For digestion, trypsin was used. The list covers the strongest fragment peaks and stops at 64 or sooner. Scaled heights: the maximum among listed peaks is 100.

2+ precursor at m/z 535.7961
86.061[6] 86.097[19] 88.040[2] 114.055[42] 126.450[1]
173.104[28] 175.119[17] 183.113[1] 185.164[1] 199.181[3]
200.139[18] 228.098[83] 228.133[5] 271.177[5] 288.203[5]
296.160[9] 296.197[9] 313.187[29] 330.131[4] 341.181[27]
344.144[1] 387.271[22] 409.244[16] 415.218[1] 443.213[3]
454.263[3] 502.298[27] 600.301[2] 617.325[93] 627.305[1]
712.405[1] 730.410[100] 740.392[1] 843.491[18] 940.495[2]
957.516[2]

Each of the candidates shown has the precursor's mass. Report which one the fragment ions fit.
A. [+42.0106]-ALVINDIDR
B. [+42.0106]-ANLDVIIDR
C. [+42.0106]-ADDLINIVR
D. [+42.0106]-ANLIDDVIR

D.

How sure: 99%
Fragment ions:
  175.119 y1
  288.203 y2
  387.271 y3
  502.298 y4
  617.325 y5
  730.410 y6
  843.491 y7
  114.055 b1
  228.098 b2
  341.181 b3
  454.263 b4
  271.177 y2-NH3
  600.301 y5-NH3
  712.405 y6-H2O
  86.061 a1
  313.187 a3
  200.139 int(NL-CO)
  228.133 int(NL)
  330.131 int(DDV)
  344.144 int(IDD)
  443.213 int(IDDV)
  86.097 L/I immonium
  88.040 D immonium